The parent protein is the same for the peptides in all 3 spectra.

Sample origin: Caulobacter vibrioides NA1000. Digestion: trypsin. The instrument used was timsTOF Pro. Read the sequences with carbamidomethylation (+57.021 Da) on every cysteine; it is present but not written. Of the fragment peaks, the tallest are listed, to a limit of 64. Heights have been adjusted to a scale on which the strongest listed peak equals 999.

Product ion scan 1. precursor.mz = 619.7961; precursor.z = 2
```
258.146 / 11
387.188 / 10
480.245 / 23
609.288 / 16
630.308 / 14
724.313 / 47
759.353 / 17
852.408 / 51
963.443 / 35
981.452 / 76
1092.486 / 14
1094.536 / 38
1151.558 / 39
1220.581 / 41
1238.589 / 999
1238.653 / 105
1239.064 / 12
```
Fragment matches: 480.245 = y4, 609.288 = y5 +E, 724.313 = y6 +D, 852.408 = y7 +K, 981.452 = y8 +E, 1094.536 = y9 +I, 1151.558 = y10 +G, 258.146 = b3 +SGI, 387.188 = b4 +E, 630.308 = b6 +KD, 759.353 = b7 +E, 963.443 = b9 +FG, 1092.486 = b10 +E, 1238.589 = p
Proposed peptide: SGIEKDEFGEK [confident, 99%]

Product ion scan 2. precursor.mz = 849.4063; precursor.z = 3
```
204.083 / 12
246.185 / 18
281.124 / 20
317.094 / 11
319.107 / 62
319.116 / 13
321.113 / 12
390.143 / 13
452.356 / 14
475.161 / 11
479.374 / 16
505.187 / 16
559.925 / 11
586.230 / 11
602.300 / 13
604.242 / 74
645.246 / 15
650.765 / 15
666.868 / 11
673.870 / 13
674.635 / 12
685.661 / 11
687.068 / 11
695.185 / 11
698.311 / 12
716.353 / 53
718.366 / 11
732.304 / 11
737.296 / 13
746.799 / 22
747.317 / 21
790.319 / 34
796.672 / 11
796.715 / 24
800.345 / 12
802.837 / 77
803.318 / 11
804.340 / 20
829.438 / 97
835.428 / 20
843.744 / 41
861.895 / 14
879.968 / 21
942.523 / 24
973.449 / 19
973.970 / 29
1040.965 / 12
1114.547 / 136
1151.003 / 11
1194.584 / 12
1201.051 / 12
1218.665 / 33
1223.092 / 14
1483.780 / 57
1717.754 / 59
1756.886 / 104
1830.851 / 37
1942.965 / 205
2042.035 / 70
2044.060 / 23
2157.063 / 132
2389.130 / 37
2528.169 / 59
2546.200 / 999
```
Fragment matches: 246.185 = y2 +VK, 716.353 = y7, 829.438 = y8 +I, 942.523 = y9 +I, 1218.665 = y11 +YL, 673.870 = y12^2 +Q, 1483.780 = y13 +H, 835.428 = y15^2 +GE, 1756.886 = y16 +S, 1942.965 = y17 +W, 2042.035 = y18 +V, 2157.063 = y19 +D, 1114.547 = y20^2 +A, 1194.584 = y21^2 +C, 796.715 = y21^3, 1223.092 = y22^2 +G, 319.107 = b3 +TGC, 390.143 = b4 +A, 604.242 = b6 +DV, 790.319 = b7 +W, 802.837 = b14^2, 1717.754 = b15 +I, 1830.851 = b16 +I, 1151.003 = b21^2, 586.230 = b6-H2O, 737.296 = b13-H2O^2, 1040.965 = b19-H2O^2, 843.744 = p-NH3^3, 2546.200 = p
Proposed peptide: TGCADVWSGEHQYLIINPGSDVK [confident, 99%]

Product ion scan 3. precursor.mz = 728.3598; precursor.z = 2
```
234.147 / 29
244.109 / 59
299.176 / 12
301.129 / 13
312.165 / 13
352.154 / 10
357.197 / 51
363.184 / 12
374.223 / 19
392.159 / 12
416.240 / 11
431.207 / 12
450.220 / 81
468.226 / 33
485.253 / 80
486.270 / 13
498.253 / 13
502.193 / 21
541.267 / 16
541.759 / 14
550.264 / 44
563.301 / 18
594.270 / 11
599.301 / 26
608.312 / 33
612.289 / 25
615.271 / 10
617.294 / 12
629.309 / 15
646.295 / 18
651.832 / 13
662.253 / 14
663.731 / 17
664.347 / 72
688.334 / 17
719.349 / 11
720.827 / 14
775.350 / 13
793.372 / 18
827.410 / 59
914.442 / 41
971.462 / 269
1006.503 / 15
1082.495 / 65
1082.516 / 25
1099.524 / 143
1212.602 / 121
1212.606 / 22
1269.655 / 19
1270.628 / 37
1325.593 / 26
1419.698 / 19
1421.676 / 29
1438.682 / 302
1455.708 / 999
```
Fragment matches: 234.147 = y2 +SK, 363.184 = y3 +E, 450.220 = y4 +S, 563.301 = y5 +I, 664.347 = y6 +T, 827.410 = y7 +Y, 914.442 = y8 +S, 971.462 = y9 +G, 1099.524 = y10 +Q, 550.264 = y10^2, 1212.606 = y11 +L, 1269.655 = y12 +G, 244.109 = b2 +WG, 357.197 = b3 +L, 485.253 = b4 +Q, 629.309 = b6 +GS, 1006.503 = b9 +YTI, 1082.495 = y10-NH3, 541.267 = y10-H2O^2, 541.759 = y10-NH3^2, 468.226 = b4-NH3, 612.289 = b6-NH3, 775.350 = b7-NH3, 719.349 = p-H2O^2, 1455.708 = p
Proposed peptide: WGLQGSYTISESK [confident, 99%]

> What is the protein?
OAR protein (CCNA_00974, A0A0H3C6X0).

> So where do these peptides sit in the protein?
TGCADVWSGEHQYLIINPGSDVK (772-794), WGLQGSYTISESK (841-853), SGIEKDEFGEK (1016-1026).

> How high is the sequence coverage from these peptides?
Coverage: 47 of 1055 residues, 4%.